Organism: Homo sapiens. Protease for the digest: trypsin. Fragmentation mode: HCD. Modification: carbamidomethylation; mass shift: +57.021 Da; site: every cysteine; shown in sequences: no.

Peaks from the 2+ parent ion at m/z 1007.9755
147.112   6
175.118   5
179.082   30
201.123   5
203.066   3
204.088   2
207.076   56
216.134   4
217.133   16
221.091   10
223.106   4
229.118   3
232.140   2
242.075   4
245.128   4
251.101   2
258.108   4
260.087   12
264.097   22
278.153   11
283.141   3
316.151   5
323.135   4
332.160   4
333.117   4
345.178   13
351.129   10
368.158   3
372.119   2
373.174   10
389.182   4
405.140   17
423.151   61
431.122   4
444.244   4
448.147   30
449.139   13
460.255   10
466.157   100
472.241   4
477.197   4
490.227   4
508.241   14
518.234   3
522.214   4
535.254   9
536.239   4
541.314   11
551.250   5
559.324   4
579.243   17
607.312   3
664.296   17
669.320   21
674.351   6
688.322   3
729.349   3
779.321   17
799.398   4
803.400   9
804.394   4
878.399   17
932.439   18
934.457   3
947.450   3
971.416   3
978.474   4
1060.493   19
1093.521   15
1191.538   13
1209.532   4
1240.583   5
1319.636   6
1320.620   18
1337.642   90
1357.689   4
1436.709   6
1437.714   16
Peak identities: 147.112 y1, 179.082 a1, 201.123 internal DI-CO, 203.066 internal SD, 207.076 b1, 216.134 internal SK, 217.133 internal PF-CO, 229.118 internal DI, 242.075 internal GSD-H2O, 245.128 internal PF, 258.108 internal EQ, 260.087 internal GSD, 264.097 b2, 278.153 y2, 316.151 internal SDI, 323.135 a3, 332.160 internal PFS, 333.117 b3-H2O, 351.129 b3, 373.174 internal GSDI, 389.182 y3-NH3, 448.147 b4-H2O, 460.255 internal PFSK, 466.157 b4, 472.241 internal KVDE, 518.234 y4-NH3, 535.254 y4, 559.324 internal PFSKV, 579.243 b5, 664.296 y5, 669.320 y11 2+, 674.351 internal PFSKVD, 779.321 y6, 878.399 y7, 1093.521 y9, 1240.583 y10, 1319.636 y11-H2O, 1320.620 y11-NH3, 1337.642 y11, 1436.709 y12
Shortlist:
  [+43.0058]-YGSDIVPFSKVDEEQMK (confidence 99%)
Formula: C88H135N21O31S
Explained intensity: 67%
Source protein: X-ray repair cross-complementing protein 5 (XRCC5, P13010)
Organism: Homo sapiens
Observed mass: 2013.936 Da